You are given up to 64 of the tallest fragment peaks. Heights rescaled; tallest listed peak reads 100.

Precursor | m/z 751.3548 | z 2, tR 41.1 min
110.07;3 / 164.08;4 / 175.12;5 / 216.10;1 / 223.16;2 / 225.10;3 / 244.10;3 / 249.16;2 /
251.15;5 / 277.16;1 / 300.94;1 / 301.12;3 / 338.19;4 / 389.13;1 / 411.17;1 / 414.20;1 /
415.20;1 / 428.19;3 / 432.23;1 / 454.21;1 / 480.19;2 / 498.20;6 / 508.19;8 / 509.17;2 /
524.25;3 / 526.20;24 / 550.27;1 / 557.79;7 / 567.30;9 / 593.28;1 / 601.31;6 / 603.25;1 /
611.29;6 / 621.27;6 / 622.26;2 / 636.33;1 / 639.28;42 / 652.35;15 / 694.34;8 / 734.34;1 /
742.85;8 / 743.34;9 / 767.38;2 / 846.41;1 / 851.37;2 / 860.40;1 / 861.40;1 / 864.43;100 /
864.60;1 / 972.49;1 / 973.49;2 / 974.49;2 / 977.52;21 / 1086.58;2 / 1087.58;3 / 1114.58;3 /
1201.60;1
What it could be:
#1 IYLDYQETDGER [possible]
Observed mass: 1500.695 Da
Fragment annotation: 175.12 (y1+), 249.16 (a2+), 277.16 (b2+)

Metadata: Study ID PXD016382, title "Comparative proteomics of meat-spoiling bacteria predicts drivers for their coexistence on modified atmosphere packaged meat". Sample details: material: bacterial cells; medium: meat simulation medium; time: exponential growth phase. Protease: trypsin. Acquisition: HCD on Q Exactive HF-X.